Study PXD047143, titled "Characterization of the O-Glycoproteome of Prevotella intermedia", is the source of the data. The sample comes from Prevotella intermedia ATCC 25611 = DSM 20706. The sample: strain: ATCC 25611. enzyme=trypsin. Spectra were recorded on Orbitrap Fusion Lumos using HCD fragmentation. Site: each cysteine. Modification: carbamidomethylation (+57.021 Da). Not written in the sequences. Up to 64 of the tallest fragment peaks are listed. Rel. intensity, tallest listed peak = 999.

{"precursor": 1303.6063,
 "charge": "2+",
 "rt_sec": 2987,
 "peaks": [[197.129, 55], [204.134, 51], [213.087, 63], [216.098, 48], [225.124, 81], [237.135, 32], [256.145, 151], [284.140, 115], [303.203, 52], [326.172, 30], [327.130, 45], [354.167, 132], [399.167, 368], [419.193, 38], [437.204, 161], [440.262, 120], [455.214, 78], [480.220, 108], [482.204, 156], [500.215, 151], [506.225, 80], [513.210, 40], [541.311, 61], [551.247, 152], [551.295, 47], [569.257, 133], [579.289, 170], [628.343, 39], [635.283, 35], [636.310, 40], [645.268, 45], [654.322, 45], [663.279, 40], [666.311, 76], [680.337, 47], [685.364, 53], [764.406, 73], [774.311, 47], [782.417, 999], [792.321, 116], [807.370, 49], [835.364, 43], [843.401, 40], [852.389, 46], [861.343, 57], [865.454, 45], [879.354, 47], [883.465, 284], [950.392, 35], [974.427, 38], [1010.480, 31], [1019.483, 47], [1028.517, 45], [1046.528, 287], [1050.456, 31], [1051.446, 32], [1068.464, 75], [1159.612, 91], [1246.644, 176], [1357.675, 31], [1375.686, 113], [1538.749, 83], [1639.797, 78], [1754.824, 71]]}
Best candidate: (-17.03)-QLETNPWDTYESIYTPGSTHVGK (prob. 99%)
Mods: cyclisation to pyroglutamate on the N-terminus; Chemical formula: C117H168N28O40; Share of listed intensity explained: 86%; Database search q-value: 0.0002; Order not fixed by the main ion series: Q1-L2, G22-K23
Assignments: 204.134: y2, 303.203: y3, 440.262: y4, 541.311: y5, 628.343: y6, 685.364: y7, 782.417: y8, 883.465: y9, 1046.528: y10, 1159.612: y11, 1246.644: y12, 1375.686: y13, 1538.749: y14, 1639.797: y15, 1754.824: y16, 1019.483: y18^2, 225.124: b2, 354.167: b3, 455.214: b4, 569.257: b5, 666.311: b6, 852.389: b7, 1068.464: b9, 764.406: y8-H2O, 865.454: y9-H2O, 1028.517: y10-H2O, 1357.675: y13-H2O, 1010.480: y18-H2O^2, 437.204: b4-H2O, 551.247: b5-H2O, 835.364: b7-NH3, 950.392: b8-NH3, 1050.456: b9-H2O, 1051.446: b9-NH3, 197.129: a2, 326.172: a3, 216.098: internal TN, 237.135: internal HV, 256.145: internal PW-CO, 284.140: internal PW, 399.167: internal PWD, 419.193: internal YTPG, 480.220: internal PGSTH, 500.215: internal PWDT, 513.210: internal NPWD, 579.289: internal PGSTHV, 663.279: internal PWDTY, 792.321: internal PWDTYE